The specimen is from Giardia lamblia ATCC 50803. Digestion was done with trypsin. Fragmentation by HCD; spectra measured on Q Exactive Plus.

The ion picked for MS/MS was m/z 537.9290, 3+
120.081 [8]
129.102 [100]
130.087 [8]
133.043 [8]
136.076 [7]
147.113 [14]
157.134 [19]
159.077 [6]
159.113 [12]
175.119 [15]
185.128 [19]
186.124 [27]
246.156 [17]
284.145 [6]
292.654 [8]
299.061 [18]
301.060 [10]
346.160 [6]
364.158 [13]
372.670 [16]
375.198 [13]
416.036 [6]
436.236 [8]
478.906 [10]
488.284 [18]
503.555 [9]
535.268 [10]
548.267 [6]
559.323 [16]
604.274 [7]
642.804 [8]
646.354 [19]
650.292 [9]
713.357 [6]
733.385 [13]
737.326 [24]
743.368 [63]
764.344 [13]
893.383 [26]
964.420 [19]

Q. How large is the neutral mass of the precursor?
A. Applying (m/z − 1.00728) × 3 yields 1610.765 Da.

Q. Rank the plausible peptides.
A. SVHHTESTSSAIEAR
Posterior probability: 0.99

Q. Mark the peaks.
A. 159.113 (a2) | 175.119 (y1) | 246.156 (y2) | 346.160 (b6(2+)) | 375.198 (y3) | 488.284 (y4) | 559.323 (y5) | 646.354 (y6) | 733.385 (y7)

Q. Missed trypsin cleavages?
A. Missed cleavages: none.

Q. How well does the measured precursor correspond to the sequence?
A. The mass error is +0.2 ppm, as the calculated m/z is 537.9289.

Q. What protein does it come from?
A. DOP1 N-terminal domain-containing protein (GL50803_0087056, D3KGT3, Giardia intestinalis), residues 798 to 812.

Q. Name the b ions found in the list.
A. b6.